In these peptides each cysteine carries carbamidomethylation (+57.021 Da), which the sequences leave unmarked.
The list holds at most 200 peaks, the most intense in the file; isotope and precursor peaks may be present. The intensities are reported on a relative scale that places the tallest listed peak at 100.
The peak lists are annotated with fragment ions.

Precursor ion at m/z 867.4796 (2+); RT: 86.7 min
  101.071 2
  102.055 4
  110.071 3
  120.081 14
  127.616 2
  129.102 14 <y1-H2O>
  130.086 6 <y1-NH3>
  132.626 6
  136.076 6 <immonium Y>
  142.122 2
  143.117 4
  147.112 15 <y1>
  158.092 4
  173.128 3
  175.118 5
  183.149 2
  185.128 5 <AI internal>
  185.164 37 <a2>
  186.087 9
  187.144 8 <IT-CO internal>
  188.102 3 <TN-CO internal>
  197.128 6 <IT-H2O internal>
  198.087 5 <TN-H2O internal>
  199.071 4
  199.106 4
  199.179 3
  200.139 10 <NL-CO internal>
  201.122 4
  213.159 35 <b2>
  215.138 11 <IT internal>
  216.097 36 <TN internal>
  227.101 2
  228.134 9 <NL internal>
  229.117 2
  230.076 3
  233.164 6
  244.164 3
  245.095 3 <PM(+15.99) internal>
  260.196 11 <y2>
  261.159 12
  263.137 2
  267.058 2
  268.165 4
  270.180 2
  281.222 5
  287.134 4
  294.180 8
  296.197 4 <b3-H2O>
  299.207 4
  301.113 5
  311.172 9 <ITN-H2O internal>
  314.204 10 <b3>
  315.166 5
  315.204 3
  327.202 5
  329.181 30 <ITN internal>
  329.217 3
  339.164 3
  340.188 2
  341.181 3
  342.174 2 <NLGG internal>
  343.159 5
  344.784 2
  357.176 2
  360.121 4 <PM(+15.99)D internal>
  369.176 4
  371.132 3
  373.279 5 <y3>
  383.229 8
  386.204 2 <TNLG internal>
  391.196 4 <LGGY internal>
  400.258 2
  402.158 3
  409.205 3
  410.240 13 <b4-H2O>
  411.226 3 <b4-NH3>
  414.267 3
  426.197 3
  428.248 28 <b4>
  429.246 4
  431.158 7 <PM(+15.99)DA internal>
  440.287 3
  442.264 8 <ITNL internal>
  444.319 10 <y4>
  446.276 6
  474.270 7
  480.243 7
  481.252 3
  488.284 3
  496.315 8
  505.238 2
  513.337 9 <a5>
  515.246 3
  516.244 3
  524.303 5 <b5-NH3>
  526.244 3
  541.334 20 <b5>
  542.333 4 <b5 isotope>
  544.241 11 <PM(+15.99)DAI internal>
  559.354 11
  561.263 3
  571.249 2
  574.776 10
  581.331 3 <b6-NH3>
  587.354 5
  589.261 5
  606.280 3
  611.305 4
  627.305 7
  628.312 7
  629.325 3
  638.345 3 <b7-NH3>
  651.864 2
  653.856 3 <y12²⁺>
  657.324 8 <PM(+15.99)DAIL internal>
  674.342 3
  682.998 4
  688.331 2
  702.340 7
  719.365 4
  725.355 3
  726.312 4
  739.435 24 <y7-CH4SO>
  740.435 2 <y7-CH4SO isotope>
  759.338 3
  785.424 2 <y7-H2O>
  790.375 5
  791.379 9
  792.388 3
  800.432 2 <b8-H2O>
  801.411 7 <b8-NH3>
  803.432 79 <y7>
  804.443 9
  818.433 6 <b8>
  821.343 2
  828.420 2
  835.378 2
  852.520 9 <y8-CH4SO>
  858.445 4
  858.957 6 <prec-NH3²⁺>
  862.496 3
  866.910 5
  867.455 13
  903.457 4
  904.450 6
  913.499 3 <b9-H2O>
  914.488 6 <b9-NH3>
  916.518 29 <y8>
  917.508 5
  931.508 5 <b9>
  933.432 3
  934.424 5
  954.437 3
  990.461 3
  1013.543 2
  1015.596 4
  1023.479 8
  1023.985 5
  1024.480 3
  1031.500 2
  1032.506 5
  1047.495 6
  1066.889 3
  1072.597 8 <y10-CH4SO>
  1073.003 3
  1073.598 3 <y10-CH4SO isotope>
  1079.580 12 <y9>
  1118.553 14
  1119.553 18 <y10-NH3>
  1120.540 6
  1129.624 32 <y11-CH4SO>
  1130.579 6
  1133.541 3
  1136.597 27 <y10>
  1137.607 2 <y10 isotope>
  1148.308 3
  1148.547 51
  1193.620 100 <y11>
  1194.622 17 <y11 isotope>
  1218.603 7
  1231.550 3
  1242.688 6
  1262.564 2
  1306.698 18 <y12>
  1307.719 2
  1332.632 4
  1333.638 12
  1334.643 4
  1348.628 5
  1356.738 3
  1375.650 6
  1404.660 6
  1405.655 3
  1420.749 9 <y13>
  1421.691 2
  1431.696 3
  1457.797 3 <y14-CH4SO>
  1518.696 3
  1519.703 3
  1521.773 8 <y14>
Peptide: VITNLGGYLPM(+15.99)DAILK
Est. probability: 99%
Lower-ranked matches: none close
Mods: oxidation on M11
Elemental formula: C79H132N18O23S
Monoisotopic mass: 1732.9433 Da
Error: +0.8 ppm
Share of listed intensity explained: 58%
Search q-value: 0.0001
Residues the ladder does not order: V1-I2, P10-D12

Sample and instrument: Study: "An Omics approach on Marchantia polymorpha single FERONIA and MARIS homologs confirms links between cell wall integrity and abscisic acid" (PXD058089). The sample under study is from Marchantia polymorpha. Conditions of this sample: run type: fraction series; material: thallus with rhizoids; pooled conditions: Tak-1, Tak-2, Mpfer-1, Mpmri-1; extract: strong cation exchange fractionation; fraction: SCX fraction 6. Enzyme used for proteolysis: trypsin. MS instrument: Q Exactive Plus | fragmentation: HCD.